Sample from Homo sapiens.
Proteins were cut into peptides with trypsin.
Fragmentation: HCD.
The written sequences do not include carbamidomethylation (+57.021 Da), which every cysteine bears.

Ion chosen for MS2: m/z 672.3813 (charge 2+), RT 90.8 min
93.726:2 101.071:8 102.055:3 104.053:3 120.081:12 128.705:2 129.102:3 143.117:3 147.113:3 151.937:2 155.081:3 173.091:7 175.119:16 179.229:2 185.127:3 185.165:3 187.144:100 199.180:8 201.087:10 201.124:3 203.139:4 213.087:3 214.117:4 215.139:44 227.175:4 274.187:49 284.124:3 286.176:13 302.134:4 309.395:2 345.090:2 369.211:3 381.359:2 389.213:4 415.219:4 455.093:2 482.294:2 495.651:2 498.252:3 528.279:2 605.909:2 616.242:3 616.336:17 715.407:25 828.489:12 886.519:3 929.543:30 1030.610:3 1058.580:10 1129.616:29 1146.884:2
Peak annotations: 102.06 [E immonium], 173.09 [internal AE-CO], 175.12 [y1], 185.13 [internal LA], 187.14 [a2], 201.09 [internal AE], 214.12 [internal VN], 215.14 [b2], 274.19 [y2], 284.12 [internal AET-H2O], 286.18 [b3], 302.13 [internal AET], 389.21 [y3], 415.22 [b4], 498.25 [b5-H2O], 616.34 [y5], 715.41 [y6], 828.49 [y7], 929.54 [y8], 1058.58 [y9], 1129.62 [y10]
Potential peptides:
* TLAETLVNLDVR - 99%
Error: +1.8 ppm; Matched intensity: 80%; Cleavages seen: 9 of 11; Protein: Serine/threonine-protein phosphatase 6 regulatory ankyrin repeat subunit C (ANKRD52, Q8NB46); Taxon: Homo sapiens; Observed mass: 1342.748 Da; Residues the ladder does not order: T1-L2, N8-L9